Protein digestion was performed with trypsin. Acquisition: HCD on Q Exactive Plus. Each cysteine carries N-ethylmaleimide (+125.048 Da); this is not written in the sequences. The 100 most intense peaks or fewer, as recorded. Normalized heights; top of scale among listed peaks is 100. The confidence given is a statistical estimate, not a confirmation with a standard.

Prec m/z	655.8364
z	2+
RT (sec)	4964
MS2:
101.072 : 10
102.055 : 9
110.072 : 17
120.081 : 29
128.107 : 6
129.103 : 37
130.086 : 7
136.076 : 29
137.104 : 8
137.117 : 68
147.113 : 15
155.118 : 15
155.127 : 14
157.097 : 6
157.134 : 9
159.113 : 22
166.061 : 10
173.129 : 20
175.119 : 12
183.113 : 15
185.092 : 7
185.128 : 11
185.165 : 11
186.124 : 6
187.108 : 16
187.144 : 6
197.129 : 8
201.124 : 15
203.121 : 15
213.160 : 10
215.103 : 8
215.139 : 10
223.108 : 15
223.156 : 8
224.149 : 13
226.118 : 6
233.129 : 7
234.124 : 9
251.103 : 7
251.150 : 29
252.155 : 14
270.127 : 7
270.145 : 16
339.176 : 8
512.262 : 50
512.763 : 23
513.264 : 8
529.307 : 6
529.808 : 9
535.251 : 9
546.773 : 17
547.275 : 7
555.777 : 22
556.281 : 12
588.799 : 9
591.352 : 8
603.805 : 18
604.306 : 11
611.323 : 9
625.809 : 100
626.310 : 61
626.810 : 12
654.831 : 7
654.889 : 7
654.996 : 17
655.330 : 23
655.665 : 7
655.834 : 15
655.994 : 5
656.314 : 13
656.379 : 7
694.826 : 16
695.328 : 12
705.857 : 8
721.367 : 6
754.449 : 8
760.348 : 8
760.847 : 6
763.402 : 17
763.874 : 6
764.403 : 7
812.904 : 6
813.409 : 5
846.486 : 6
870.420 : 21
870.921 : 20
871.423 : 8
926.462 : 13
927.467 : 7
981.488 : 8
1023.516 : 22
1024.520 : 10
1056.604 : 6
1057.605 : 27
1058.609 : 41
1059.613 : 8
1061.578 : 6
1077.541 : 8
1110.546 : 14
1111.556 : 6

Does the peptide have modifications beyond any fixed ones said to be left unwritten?
Modifications to report: none.

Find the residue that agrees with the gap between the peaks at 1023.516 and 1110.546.
For a gap of 87.030, the match is serine (S), with residue mass 87.032.

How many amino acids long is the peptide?
12 residues in total.

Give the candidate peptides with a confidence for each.
1) VTSPYGDSPIFK (confidence 0.99)

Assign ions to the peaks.
immonium F at 120.08 | y1-H2O at 129.10 | y1-NH3 at 130.09 | immonium Y at 136.08 | y1 at 147.11 | a2 at 173.13 | b2-H2O at 183.11 | b2 at 201.12 | b3-H2O at 270.15 | y9²⁺ at 512.26 | y9²⁺ iso1 at 512.76 | y9²⁺ iso2 at 513.26 | y10-H2O²⁺ at 546.77 | y10-H2O²⁺ iso1 at 547.28 | y10²⁺ at 555.78 | y10²⁺ iso1 at 556.28 | y5 at 591.35 | precursor²⁺ at 655.83 | y7 at 763.40 | y7 iso1 at 764.40 | y8 at 926.46 | y8 iso1 at 927.47 | y9 at 1023.52 | y9 iso1 at 1024.52 | y10 at 1110.55 | y10 iso1 at 1111.56

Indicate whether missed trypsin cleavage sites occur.
No missed sites.

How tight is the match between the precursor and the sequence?
Calculated m/z 655.8350 implies an error of +2.2 ppm.

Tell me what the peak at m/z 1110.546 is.
The m/z 1110.546 peak is y10, meaning the last 10 residues (SPYGDSPIFK), charge 1+.